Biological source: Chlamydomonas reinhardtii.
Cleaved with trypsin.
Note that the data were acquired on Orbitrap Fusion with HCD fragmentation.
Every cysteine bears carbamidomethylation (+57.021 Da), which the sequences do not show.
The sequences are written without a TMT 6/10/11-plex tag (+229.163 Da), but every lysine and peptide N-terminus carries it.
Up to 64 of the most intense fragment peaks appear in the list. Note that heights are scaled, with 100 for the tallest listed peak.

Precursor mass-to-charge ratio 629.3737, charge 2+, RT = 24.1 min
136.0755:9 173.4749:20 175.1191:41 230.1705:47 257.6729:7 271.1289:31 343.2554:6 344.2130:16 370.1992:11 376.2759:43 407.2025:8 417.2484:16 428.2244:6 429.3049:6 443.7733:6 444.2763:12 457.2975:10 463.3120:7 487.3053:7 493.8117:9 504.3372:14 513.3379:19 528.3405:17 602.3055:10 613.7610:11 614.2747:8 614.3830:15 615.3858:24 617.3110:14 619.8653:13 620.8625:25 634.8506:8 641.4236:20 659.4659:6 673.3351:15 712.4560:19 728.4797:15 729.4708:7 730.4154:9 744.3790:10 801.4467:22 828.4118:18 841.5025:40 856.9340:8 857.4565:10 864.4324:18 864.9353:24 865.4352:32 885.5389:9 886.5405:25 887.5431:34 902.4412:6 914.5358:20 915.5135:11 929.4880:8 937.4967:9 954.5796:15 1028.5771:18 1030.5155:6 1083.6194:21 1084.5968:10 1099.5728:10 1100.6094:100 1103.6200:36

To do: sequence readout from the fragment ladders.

Charge 2+ and m/z 629.3737 put the neutral mass of the precursor at 1256.733 Da.

The y ions, taken from the C-terminus, build up from water plus a proton (19.018):
y1 175.1191: +156.1013 = R
y3 417.2484: +242.1293 = a gap consistent with E + L/I
y(n) 730.4154: +313.1670 = an unassigned stretch
y(n) 801.4467: +71.0313 = A
y(n) 914.5358: +113.0891 = L/I
From the last y ion up to MH+: 343.20 = N with the terminal +229.16

We read the b series from the N-terminus, starting from a proton (1.007):
b1 344.2130: +343.2057 = N with the terminal +229.16
b2 457.2975: +113.0845 = L/I
b3 528.3405: +71.0430 = A
b4 641.4236: +113.0831 = L/I
b5 712.4560: +71.0324 = A
b6 841.5025: +129.0465 = E
b7 954.5796: +113.0771 = L/I
b8 1083.6194: +129.0398 = E
Final b -> MH+ less water: 156.11 = R

The spectrum is assigned to NLALAELER, calculated mass 1256.729 Da. Telling L from I takes more than these masses.

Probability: 0.99
Peak identities: 175.1191 = y1; 230.1705 = tag ion; 344.2130 = b1; 417.2484 = y3; 429.3049 = a2; 457.2975 = b2; 528.3405 = b3; 620.8625 = prec-NH3++; 641.4236 = b4; 712.4560 = b5; 730.4154 = y6; 801.4467 = y7; 841.5025 = b6; 914.5358 = y8; 954.5796 = b7; 1083.6194 = b8